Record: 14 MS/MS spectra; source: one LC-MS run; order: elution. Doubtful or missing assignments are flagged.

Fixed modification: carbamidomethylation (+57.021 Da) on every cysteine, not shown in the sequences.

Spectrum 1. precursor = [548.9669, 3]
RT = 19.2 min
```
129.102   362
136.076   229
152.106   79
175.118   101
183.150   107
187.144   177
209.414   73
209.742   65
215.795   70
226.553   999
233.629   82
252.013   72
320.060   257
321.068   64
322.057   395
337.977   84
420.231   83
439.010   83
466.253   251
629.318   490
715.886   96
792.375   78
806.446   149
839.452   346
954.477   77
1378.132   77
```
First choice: LTGYKKDPIYGPHR (confidence 0.90)
Theoretical neutral mass: 1643.8784 Da
Intensity explained: 42%
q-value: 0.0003
From protein: UDP-glucose 4-epimerase (CBS1_00840, A0ABX5QPT0)
Position in protein: 255-268
Protein's organism: Fervidobacterium changbaicum
Precursor neutral mass: 1643.879 Da
Stretches of unproven order: L1-T2, G3-K6, P8-I9, G11-H13
Marked peaks: {"y1": 175.118, "y4": 466.253, "y4 2+": 233.629, "y5": 629.318, "y7": 839.452, "y7 2+": 420.231, "y8": 954.477, "y12 2+": 715.886, "b7": 806.446, "a2": 187.144, "immonium Y": 136.076}

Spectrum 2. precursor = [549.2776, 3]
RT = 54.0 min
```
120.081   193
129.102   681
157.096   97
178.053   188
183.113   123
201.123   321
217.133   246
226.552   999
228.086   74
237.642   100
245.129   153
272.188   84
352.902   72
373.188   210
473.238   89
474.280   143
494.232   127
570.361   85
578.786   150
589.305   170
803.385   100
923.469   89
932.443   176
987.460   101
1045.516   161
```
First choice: EVPFQIEDVDGNKR (confidence 0.90)
Theoretical neutral mass: 1644.8107 Da
Intensity explained: 37%
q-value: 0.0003
From protein: FecR family protein (CBS1_06385, A0ABX5QSA4)
Position in protein: 64-77
Protein's organism: Fervidobacterium changbaicum
Precursor neutral mass: 1644.811 Da
Stretches of unproven order: E1-F4, D8-V9, G11-R14
Marked peaks: {"y4": 474.280, "y4 2+": 237.642, "y5": 589.305, "y7": 803.385, "y8": 932.443, "y9": 1045.516, "b4": 473.238, "y10-NH3 2+": 578.786, "a2": 201.123, "int PFQ": 373.188, "immonium F": 120.081}

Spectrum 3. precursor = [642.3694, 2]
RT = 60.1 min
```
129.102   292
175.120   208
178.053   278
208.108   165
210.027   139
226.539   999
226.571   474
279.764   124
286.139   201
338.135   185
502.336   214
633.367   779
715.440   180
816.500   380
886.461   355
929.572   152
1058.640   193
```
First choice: QPELTNVIITR (confidence 0.99)
Theoretical neutral mass: 1282.7245 Da
Intensity explained: 46%
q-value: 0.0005
Precursor neutral mass: 1282.724 Da
Stretches of unproven order: Q1-P2, N6-V7, I8-T10
Marked peaks: {"y1": 175.120, "y4": 502.336, "y6": 715.440, "y7": 816.500, "y8": 929.572, "y9": 1058.640, "b2-H2O": 208.108, "b3-NH3": 338.135, "p-H2O 2+": 633.367}

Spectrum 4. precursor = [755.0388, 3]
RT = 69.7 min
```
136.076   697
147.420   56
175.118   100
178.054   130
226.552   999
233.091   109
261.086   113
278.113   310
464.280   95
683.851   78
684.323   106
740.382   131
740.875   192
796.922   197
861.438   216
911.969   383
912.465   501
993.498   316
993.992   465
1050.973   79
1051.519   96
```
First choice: YNYTEIINQDRDSVTLYR (confidence 0.90)
Theoretical neutral mass: 2262.0917 Da
Intensity explained: 64%
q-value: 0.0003
Precursor neutral mass: 2262.095 Da
Stretches of unproven order: Y1-N2, I7-Y17
Marked peaks: {"y1": 175.118, "y12 2+": 740.382, "y13 2+": 796.922, "y14 2+": 861.438, "y15 2+": 911.969, "y16 2+": 993.498, "b2": 278.113, "b2-NH3": 261.086, "immonium Y": 136.076, "y15 2+ isotope": 912.465, "y16 2+ isotope": 993.992}

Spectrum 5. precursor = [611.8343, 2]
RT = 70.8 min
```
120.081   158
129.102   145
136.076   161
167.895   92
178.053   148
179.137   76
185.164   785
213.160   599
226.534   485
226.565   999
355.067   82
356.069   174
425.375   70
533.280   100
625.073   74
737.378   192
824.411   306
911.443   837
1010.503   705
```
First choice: LVVSSGFGGMLR (confidence 0.90)
Theoretical neutral mass: 1221.6540 Da
Intensity explained: 60%
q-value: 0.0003
Precursor neutral mass: 1221.654 Da
Stretches of unproven order: L1-V2, G6-F7, G8-R12
Marked peaks: {"y5": 533.280, "y7": 737.378, "y8": 824.411, "y9": 911.443, "y10": 1010.503, "b2": 213.160, "a2": 185.164, "immonium F": 120.081}

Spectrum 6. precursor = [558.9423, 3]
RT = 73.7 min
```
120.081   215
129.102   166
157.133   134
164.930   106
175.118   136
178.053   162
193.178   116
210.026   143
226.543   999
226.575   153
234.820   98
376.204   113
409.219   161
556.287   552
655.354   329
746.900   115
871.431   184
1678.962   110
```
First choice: NKFGEVESEVFSFR (confidence 0.90)
Theoretical neutral mass: 1673.8049 Da
Intensity explained: 40%
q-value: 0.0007
From protein: Fibronectin type-III domain-containing protein (CBS1_06750, A0ABX5QSF4)
Position in protein: 719-732
Protein's organism: Fervidobacterium changbaicum
Precursor neutral mass: 1673.805 Da
Stretches of unproven order: N1-E7, S8-E9, S12-F13
Marked peaks: {"y1": 175.118, "y3": 409.219, "y4": 556.287, "y5": 655.354, "y7": 871.431, "immonium F": 120.081}

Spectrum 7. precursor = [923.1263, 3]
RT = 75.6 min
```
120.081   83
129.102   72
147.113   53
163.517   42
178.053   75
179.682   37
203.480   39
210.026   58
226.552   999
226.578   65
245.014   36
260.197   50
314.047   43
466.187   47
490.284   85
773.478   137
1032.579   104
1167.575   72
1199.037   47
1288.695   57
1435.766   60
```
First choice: KAVVDGNIDEGSFM[Oxidation]AGQCVGLITEIK (confidence 0.60)
Precursor neutral mass: 2766.357 Da
Marked peaks: {"y1": 147.113, "y2": 260.197, "y4": 490.284, "y7": 773.478, "y9": 1032.579, "y12": 1288.695, "y1-H2O": 129.102, "b12-H2O": 1167.575, "immonium F": 120.081}

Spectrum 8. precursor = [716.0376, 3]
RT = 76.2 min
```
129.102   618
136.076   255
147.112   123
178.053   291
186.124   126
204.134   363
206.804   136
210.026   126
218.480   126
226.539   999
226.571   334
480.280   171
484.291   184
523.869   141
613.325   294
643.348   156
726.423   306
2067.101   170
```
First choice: RIVDELKSDNFWYLYGK (confidence 0.90)
Theoretical neutral mass: 2145.0895 Da
Intensity explained: 53%
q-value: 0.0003
Precursor neutral mass: 2145.091 Da
Stretches of unproven order: R1-D4, K7-W12, L14-Y15
Marked peaks: {"y1": 147.112, "y2": 204.134, "y4": 480.280, "y5": 643.348, "b4": 484.291, "b5": 613.325, "b6": 726.423, "y1-H2O": 129.102, "y2-H2O": 186.124, "immonium Y": 136.076}

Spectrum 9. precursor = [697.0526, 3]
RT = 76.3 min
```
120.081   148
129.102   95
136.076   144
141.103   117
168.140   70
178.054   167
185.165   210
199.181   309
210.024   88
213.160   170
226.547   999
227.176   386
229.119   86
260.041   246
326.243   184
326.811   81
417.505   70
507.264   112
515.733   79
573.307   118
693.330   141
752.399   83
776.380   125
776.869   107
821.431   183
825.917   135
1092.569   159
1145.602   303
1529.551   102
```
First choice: LLVIVENYPNLKADANFR (confidence 0.90)
Theoretical neutral mass: 2088.1368 Da
Intensity explained: 53%
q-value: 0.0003
Precursor neutral mass: 2088.136 Da
Stretches of unproven order: E6-Y8, P9-L11, A13-D14, A15-R18
Marked peaks: {"y4": 507.264, "y6": 693.330, "y7": 821.431, "y10": 1145.602, "y10 2+": 573.307, "y13 2+": 776.380, "y14 2+": 825.917, "b2": 227.176, "b3": 326.243, "a2": 199.181, "int LV-CO": 185.165, "int LV": 213.160, "int VE": 229.119, "immonium F": 120.081, "immonium Y": 136.076}

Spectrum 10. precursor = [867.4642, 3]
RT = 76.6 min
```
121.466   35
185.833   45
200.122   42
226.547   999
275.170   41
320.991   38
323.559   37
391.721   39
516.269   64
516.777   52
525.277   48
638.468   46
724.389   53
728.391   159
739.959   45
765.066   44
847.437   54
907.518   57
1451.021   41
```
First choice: TLLERDPHSVLEGM[Oxidation]VIAAYTIGAK (confidence 0.60)
Precursor neutral mass: 2599.371 Da
Marked peaks: {"y3": 275.170, "y9": 907.518, "b6": 728.391, "b9 2+": 525.277, "b13 2+": 724.389, "b15 2+": 847.437, "b9-H2O 2+": 516.269}

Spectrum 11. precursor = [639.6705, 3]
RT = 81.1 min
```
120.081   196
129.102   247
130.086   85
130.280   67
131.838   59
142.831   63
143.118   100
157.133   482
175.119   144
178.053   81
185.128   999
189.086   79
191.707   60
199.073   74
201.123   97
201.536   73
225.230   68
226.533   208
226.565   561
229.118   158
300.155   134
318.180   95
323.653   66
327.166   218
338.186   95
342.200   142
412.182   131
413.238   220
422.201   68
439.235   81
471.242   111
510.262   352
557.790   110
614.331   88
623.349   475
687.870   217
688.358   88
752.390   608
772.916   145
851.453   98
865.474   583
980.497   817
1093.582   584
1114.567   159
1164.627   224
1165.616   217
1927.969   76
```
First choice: ESGVGIFLSSHVLSEVEK (confidence 0.60)
Precursor neutral mass: 1915.990 Da
Marked peaks: {"y11 2+": 614.331, "y12 2+": 687.870, "y14 2+": 772.916, "b11": 1114.567, "b11 2+": 557.790, "y1-H2O": 129.102, "y1-NH3": 130.086, "b2-H2O": 199.073, "b5-H2O": 412.182, "a2": 189.086, "immonium F": 120.081}

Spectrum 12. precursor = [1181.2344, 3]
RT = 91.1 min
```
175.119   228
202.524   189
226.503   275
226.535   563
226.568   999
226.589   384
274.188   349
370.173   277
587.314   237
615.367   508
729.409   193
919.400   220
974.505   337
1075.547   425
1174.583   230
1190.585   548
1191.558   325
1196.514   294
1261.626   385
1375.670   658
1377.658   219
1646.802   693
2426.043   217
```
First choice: NSSVTATNSGNYPYVGGLIGDVNADTGSTNPMIVR (confidence 0.90)
Theoretical neutral mass: 3540.6791 Da
Intensity explained: 58%
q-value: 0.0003
From protein: GLUG domain-containing protein (CBS1_07545, A0ABX5QT97)
Position in protein: 545-579
Protein's organism: Fervidobacterium changbaicum
Precursor neutral mass: 3540.681 Da
Stretches of unproven order: N1-G10, N11-Y12, P13-I19, G20-V22, G27-T29, P31-I33
Marked peaks: {"y1": 175.119, "y2": 274.188, "y5": 615.367, "y6": 729.409, "y9": 974.505, "y10": 1075.547, "y11": 1190.585, "y12": 1261.626, "y13": 1375.670, "y16": 1646.802, "b10": 919.400, "b12": 1196.514, "b4-H2O": 370.173}

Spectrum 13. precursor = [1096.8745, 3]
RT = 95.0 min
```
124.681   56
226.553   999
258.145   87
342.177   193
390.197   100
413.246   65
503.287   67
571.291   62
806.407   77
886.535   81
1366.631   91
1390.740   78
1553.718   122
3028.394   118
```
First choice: VGANVFQGTFLASSDEYICDIDGKVVINEK (confidence 0.60)
Precursor neutral mass: 3287.602 Da
Marked peaks: {"y3": 390.197, "y4": 503.287, "y8": 886.535, "b4": 342.177, "y2-H2O": 258.145, "b6-NH3": 571.291}

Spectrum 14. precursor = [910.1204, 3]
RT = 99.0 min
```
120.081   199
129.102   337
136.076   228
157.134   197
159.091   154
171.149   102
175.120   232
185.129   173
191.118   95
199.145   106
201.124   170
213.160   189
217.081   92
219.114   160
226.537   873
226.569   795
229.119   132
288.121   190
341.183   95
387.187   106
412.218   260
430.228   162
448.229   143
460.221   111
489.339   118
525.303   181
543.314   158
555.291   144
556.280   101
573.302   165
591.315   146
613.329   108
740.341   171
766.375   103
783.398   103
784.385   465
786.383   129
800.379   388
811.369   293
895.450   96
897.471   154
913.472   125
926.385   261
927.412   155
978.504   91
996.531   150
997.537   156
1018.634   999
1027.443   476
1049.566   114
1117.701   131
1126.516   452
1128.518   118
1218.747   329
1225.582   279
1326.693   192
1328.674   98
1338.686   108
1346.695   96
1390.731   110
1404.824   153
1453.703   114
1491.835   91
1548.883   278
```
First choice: AFASTLPTSGGATLDIVVTDAYESWR (confidence 0.90)
Theoretical neutral mass: 2727.3392 Da
Intensity explained: 32%
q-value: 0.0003
Precursor neutral mass: 2727.339 Da
Stretches of unproven order: A1-F2, A3-L6, P7-L14, Y22-E23, S24-W25
Marked peaks: {"y1": 175.120, "y3": 448.229, "y5": 740.341, "y6": 811.369, "y7": 926.385, "y8": 1027.443, "y9": 1126.516, "y10": 1225.582, "y11": 1338.686, "y12": 1453.703, "b2": 219.114, "b6": 591.315, "y3-H2O": 430.228, "b5-H2O": 460.221, "b6-H2O": 573.302, "a2": 191.118, "int TDA": 288.121, "int VTDA": 387.187, "immonium F": 120.081, "immonium Y": 136.076, "immonium W": 159.091}

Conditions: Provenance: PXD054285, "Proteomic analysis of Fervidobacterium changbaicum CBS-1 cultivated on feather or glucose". Sample organism: Fervidobacterium changbaicum. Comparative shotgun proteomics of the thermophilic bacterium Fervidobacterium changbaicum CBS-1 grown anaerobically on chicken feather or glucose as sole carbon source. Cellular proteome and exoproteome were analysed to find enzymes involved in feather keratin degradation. Conditions of this sample: strain: CBS-1; genome: CP026721. The peptides result from digestion with trypsin. Mass spectrometer: Orbitrap Exploris 480.